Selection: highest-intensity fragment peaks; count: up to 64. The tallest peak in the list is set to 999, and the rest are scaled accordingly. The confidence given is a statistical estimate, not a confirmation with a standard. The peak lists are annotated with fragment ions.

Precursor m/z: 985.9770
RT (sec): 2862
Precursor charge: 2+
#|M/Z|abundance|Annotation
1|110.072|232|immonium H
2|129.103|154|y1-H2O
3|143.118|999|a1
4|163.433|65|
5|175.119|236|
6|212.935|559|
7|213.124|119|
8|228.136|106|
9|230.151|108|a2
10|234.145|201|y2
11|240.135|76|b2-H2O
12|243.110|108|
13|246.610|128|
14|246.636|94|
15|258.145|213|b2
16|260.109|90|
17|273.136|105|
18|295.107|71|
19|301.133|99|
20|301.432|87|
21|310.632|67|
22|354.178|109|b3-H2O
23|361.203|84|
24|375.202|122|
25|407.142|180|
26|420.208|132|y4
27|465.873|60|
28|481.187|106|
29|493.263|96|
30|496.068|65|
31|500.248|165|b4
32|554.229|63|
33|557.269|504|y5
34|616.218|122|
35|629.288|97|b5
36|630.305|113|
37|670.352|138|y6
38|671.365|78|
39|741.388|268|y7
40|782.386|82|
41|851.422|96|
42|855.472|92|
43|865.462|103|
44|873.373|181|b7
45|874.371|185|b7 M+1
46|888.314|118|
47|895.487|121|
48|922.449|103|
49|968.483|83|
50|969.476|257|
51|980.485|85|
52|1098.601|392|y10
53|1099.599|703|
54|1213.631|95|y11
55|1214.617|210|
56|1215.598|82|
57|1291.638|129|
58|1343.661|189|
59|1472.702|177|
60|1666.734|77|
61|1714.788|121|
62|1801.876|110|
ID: (+57.02)-ISNQEEDPFIAIHADSK
Chance of being right: 70%
Measured neutral mass: 1969.939 Da

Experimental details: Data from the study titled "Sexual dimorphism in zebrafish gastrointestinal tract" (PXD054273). Biological source: Danio rerio. Sample details: material: gastrointestinal tract. The protease used was trypsin. Instrument = Q Exactive HF; fragmentation = HCD.